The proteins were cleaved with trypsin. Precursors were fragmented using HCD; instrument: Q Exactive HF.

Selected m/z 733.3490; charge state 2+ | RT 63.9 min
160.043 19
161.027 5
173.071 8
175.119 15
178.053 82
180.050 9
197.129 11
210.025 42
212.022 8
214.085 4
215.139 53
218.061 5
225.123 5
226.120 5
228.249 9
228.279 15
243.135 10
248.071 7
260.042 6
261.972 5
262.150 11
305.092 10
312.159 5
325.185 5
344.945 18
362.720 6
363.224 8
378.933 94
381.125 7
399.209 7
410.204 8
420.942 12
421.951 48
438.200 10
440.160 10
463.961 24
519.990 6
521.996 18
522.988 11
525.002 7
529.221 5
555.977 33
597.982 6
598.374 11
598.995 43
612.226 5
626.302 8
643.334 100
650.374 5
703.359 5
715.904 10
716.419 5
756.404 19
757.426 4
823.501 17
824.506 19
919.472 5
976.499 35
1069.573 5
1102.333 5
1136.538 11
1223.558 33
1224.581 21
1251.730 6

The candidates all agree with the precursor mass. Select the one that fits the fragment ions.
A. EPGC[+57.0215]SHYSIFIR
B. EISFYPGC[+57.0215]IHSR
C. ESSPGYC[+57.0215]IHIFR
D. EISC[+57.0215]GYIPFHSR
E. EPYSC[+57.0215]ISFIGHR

Result: D, EISC[+57.0215]GYIPFHSR.

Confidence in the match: secure, 99%
Marked peaks: 643.334 -> y(5) | 215.139 -> a(2) | 976.499 -> y(8) | 1223.558 -> y(10) | 756.404 -> y(6) | 175.119 -> y(1) | 262.150 -> y(2) | 1136.538 -> y(9) | 243.135 -> b(2) | 305.092 -> int(SC[+57.0215]G) | 626.302 -> y(5)-NH3 | 399.209 -> y(3) | 381.125 -> int(C[+57.0215]GY) | 919.472 -> y(7) | 312.159 -> b(3)-H2O | 225.123 -> b(2)-H2O